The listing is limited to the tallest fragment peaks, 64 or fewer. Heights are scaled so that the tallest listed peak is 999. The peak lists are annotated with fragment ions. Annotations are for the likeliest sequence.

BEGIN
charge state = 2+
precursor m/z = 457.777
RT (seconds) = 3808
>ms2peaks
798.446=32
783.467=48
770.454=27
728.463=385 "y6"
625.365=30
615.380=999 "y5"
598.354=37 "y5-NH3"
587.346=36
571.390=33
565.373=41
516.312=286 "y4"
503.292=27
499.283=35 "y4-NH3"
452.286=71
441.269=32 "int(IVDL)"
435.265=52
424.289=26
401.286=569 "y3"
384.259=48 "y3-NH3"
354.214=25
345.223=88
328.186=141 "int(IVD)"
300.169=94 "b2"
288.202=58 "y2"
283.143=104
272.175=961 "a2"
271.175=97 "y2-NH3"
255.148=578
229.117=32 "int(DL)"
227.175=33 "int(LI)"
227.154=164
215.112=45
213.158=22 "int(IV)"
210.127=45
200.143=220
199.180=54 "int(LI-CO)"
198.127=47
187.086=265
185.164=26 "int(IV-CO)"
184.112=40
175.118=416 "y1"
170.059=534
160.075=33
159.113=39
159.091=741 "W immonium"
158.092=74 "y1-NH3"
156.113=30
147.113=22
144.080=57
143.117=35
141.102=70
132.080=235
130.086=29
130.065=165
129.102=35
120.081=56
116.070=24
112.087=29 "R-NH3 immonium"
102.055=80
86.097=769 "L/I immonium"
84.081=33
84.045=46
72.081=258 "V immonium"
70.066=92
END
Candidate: WIVDLIR
Estimated confidence: secure
Calculated monoisotopic mass: 913.5385 Da; Share of listed intensity explained: 63%; Bonds covered: 6 of 6; Neutral mass: 913.539 Da; Stretches of unproven order: none

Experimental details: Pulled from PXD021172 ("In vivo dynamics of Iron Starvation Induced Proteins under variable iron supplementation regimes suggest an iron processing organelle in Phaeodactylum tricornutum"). The sample was taken from Phaeodactylum tricornutum. Sample details: material: cells. The peptides result from digestion with trypsin. Recorded on Q Exactive Plus.